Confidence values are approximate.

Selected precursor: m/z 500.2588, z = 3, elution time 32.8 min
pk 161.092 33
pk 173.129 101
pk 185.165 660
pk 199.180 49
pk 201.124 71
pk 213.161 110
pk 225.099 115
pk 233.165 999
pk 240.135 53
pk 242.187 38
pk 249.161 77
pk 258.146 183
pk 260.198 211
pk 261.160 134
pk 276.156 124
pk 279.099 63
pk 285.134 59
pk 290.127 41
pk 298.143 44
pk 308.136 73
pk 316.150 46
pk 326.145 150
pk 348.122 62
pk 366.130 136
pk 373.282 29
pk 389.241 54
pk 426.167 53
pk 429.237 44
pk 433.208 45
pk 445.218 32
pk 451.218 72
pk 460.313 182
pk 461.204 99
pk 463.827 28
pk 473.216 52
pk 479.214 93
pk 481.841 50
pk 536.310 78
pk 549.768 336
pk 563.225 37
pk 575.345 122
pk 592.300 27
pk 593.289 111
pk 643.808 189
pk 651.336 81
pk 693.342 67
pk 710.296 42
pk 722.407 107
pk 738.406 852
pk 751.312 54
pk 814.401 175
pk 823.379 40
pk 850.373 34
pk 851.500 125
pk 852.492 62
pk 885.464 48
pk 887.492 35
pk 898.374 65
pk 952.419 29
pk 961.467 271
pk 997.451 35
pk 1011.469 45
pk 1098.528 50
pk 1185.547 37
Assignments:
* 185.17 = a2+
* 549.77 = y8++
* 961.47 = y7+
* 643.81 = y10++
* 258.15 = y2-H2O+
* 814.40 = y6+
* 326.15 = TSH internal
* 276.16 = y2+
* 593.29 = y9++
* 213.16 = b2+
* 651.34 = y5+
* 536.31 = y4+
* 308.14 = TSH-H2O internal
* 693.34 = y11++
* 389.24 = y3+
* 426.17 = FYD internal
* 473.22 = TSHF internal
* 1098.53 = y8+
* 563.23 = HFYD internal
Proposed sequence: LVTSHFYDFLEK [firm]
Mods: none
Molecular formula: C72H103N15O20
Calculated mass: 1497.7504 Da
Mass error: +2.8 ppm
Explained intensity: 37%
Cleavages seen: 10 of 11
Order taken from the database: E11-K12
Probably mixed in: FIYDSILK [z=2] - y2+ 260.20, b2+ 261.16, y3+ 373.28, y4+ 460.31, y5+ 575.35, y6+ 738.41

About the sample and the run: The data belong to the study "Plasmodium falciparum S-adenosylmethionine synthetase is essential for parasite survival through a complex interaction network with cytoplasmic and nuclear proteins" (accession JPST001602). Biotin labelling (50 µM); streptavidin bead enrichment; SP3 tryptic digestion; nanoLC on HSS-T3 C18 with a 40-min gradient; Orbitrap Exploris 480 positive-mode DDA Top10; label-free quantification in MaxQuant; three technical replicates. Enzymatic digestion was performed using trypsin. Fragment ions were generated by HCD.